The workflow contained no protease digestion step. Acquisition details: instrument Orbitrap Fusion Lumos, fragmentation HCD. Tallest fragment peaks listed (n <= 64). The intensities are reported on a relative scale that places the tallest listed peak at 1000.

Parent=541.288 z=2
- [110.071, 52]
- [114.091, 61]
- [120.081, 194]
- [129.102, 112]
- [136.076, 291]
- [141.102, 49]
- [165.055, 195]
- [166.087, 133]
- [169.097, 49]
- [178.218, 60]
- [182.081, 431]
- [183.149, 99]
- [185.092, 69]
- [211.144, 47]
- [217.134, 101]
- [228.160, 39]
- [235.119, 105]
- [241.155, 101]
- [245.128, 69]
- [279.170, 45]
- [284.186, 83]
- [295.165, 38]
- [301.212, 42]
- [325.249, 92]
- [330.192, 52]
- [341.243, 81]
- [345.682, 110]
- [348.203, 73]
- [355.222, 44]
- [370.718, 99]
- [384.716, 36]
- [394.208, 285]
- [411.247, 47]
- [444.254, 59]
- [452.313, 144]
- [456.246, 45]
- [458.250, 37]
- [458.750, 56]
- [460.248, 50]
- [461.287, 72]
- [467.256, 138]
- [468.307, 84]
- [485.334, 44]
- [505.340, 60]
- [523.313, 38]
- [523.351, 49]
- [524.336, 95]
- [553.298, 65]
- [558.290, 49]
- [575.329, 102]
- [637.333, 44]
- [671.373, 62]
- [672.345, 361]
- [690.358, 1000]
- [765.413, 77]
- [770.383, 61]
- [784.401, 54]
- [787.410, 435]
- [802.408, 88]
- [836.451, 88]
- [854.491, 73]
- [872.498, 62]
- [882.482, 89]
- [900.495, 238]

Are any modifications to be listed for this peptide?
No, none to report.

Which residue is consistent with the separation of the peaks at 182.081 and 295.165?
A gap of 113.084 fits leucine or isoleucine (L/I), residue mass 113.084.

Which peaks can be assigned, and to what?
182.081 (y1), 295.165 (y2), 235.119 (b2), 348.203 (b3), 461.287 (b4), 575.329 (b5), 690.358 (b6), 345.682 (b6++), 787.410 (b7), 394.208 (b7++), 900.495 (b8), 330.192 (b3-H2O), 672.345 (b6-H2O), 770.383 (b7-NH3), 882.482 (b8-H2O), 872.498 (a8), 183.149 (PI-CO internal), 211.144 (PI internal), 456.246 (ILND internal), 553.298 (PILND internal), 110.071 (immonium H), 136.076 (immonium Y)

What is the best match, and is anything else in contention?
{"HPILNDPIY": "99%"}

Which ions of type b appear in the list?
b2, b3, b4, b5, b6, b7 and b8.

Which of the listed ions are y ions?
y1 and y2.

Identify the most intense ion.
The identity of the m/z 690.358 peak is b6: the first 6 residues (HPILND), charge 1+.